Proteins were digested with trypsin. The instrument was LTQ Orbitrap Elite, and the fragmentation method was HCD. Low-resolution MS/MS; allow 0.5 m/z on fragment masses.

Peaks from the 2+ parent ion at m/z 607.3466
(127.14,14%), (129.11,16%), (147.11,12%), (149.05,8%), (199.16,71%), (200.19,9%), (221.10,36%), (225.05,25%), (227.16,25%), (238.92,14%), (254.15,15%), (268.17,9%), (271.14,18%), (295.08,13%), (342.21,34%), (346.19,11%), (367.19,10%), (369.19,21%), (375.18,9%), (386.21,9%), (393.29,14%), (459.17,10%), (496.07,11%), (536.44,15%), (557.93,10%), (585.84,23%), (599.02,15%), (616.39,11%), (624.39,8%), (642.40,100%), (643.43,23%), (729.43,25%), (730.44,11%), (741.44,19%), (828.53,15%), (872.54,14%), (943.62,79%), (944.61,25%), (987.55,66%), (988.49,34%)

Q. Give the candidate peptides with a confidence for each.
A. LLDMVPGIVEK [99%]

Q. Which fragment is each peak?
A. 642.40 = y6 | 199.16 = a2 | 987.55 = y9 | 342.21 = b3 | 988.49 = y9 13C | 227.16 = b2 | 643.43 = y6 13C | 741.44 = y7 | 129.11 = y1-H2O | 872.54 = y8 | 147.11 = y1 | 375.18 = y3 | 624.39 = y6-H2O

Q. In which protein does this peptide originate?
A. Sporulation protein YtfJ (Ccel_0378, B8I5U6, Ruminiclostridium cellulolyticum), residues 102 to 112.

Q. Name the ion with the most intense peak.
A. Assignment for m/z 642.40: y6, i.e. the last 6 residues (PGIVEK), charge 1+.

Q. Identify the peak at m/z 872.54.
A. m/z 872.54, ion y8, the last 8 residues (MVPGIVEK), charge 1+.